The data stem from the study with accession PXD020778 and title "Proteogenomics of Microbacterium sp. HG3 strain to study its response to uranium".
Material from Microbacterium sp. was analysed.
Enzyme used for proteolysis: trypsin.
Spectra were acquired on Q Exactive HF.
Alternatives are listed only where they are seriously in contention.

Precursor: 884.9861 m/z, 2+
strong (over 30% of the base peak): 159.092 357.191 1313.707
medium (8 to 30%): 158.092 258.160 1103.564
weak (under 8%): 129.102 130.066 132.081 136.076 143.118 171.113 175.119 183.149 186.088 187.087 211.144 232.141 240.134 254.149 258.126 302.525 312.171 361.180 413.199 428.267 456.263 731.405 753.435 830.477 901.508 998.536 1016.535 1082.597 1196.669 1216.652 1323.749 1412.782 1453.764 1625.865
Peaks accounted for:
  143.12 a2
  158.09 y1-NH3
  159.09 imm(W)
  171.11 b2
  175.12 y1
  183.15 internal-PL-CO
  211.14 internal-PL
  232.14 y2
  258.13 internal-AW
  357.19 b3
  361.18 y3
  428.27 a4
  456.26 b4
  731.41 y7
  753.44 b7
  830.48 y8
  901.51 y9
  998.54 y10-H2O
  1016.54 y10
  1103.56 y11
  1216.65 y12
  1313.71 y13
  1412.78 y14
Match: VAWVPLSDAVSAVLEGR 99%
PTMs: none; Molecular formula: C80H129N21O24; Theoretical neutral mass: 1767.9519 Da; Error: +3.2 ppm